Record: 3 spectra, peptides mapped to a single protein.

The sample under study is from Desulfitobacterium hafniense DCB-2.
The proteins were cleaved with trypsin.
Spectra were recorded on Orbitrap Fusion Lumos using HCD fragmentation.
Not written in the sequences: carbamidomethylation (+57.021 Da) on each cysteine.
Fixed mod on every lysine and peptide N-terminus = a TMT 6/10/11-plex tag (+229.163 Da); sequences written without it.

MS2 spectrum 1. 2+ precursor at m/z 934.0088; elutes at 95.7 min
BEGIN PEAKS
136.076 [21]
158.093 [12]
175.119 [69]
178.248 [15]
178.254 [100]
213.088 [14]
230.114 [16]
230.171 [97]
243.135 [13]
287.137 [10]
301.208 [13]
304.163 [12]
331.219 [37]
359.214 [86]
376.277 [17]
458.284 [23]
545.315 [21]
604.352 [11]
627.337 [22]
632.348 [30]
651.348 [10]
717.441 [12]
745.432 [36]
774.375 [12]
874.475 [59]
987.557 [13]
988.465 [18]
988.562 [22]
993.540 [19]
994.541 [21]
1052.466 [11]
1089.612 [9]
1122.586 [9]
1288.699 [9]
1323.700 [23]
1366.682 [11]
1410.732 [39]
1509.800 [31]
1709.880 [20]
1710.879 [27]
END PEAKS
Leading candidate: EVSSLELTQAYLER (very strong, 99%)
Annotation:
whole tag	230.171
b1	359.214
y1	175.119
b6	874.475
a1	331.219
b5	745.432
b4	632.348
b2	458.284
immonium Y	136.076
b3	545.315
y8 13C	994.541
y8	993.540
TQ internal	230.114
b7	987.557
LE internal	243.135
a5	717.441
y2	304.163
y1-NH3	158.093
a4	604.352
y2-NH3	287.137
y5	651.348
y9	1122.586
Apparently also in the isolation window: AYYM(+15.99)YDAPDVPTCSIVVTGYNR, charge 3, m/z 934.11; its peaks: b3 627.337, b4 774.375, b6 1052.466, y12 1366.682

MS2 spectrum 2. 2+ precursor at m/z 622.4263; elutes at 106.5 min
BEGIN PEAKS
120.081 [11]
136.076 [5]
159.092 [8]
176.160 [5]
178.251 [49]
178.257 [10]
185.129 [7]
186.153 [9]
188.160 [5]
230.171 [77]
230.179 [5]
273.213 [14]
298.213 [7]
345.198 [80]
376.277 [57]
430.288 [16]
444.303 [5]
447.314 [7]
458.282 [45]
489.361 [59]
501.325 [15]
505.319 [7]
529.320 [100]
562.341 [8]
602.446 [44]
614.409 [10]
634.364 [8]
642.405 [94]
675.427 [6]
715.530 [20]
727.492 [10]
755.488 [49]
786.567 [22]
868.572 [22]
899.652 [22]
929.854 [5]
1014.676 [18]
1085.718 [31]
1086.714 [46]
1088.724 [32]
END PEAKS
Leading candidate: DLALILK (very strong, 99%)
Annotation:
b3	529.320
b4	642.405
b1	345.198
whole tag	230.171
y2	489.361
y1	376.277
b5	755.488
b2	458.282
y3	602.446
y6	899.652
b6	868.572
y5	786.567
y4	715.530
a2	430.288
a3	501.325
a4	614.409
a5	727.492
LA internal	185.129
LAL internal	298.213

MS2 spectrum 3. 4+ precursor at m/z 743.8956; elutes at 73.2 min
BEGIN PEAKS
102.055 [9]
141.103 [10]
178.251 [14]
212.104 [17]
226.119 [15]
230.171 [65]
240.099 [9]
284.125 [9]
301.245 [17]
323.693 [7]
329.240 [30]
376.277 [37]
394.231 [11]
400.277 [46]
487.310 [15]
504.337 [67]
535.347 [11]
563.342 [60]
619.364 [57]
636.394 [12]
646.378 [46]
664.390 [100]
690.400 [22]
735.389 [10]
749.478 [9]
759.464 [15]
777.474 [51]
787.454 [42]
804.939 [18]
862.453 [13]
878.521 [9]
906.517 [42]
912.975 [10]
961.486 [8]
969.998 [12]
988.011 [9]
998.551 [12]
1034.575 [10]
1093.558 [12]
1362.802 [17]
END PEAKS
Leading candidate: VAYTLEQNTDQTRPQPNPADQK (very strong, 99%)
Annotation:
b4	664.390
y2	504.337
whole tag	230.171
b3	563.342
y3	619.364
b5	777.474
b2	400.277
b4-H2O	646.378
y5	787.454
b6	906.517
y1	376.277
b1	329.240
y4	690.400
y12++	804.939
a1	301.245
PN internal	212.104
PQ internal	226.119
y2-NH3	487.310
b5-H2O	759.464
y13++	862.453
b17++	1093.558
a4	636.394
y15++	969.998
y7	998.551
a3	535.347
y5++	394.231
y14++	912.975
b7	1034.575
a5	749.478
PAD internal	284.125
a6	878.521
b15++	988.011
immonium E	102.055
y15-NH3++	961.486

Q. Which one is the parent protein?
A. Glutamyl-tRNA(Gln) amidotransferase subunit A (gatA, B8FXM3).

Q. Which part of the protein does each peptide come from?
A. EVSSLELTQAYLER (19-32), DLALILK (222-228), VAYTLEQNTDQTRPQPNPADQK (470-491).

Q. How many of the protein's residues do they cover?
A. Covered residues: 43/491 (9%).